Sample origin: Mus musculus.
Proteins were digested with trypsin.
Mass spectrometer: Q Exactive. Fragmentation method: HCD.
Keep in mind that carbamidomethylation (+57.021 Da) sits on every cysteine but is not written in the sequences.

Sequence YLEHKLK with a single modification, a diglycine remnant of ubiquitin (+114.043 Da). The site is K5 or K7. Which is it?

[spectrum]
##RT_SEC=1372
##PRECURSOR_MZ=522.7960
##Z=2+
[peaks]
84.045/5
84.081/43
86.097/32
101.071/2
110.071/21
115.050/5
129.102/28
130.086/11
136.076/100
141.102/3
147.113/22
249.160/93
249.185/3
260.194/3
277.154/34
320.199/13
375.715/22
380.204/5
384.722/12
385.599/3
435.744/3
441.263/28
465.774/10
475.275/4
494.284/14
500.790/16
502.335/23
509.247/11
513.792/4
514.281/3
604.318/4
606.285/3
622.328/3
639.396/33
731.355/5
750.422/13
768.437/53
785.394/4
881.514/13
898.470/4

A modification at K5 accounts for y1 at 147.113, b5 at 785.394 and b6 at 898.470, whereas one at K7 does not. The modification is located at K5, i.e. YLEHK(gg)LK.

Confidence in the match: 0.99
Peak annotations:
- imm Y, 136.08
- a2, 249.16
- y5, 768.44
- imm K-NH3, 84.08
- b2, 277.15
- y4, 639.40
- imm L/I, 86.10
- y1-H2O, 129.10
- y6++, 441.26
- y3, 502.34
- y1, 147.11
- y5-H2O++, 375.72
- imm H, 110.07
- y5-H2O, 750.42
- y6, 881.51
- y4++, 320.20
- y5++, 384.72
- internal EHK(gg), 509.25
- y1-NH3, 130.09
- internal HK(gg), 380.20
- imm E-H2O, 84.05
- b6, 898.47
- prec-H2O++, 513.79
- b5, 785.39
- internal LEHK(gg), 622.33
- prec-NH3++, 514.28
- y2, 260.19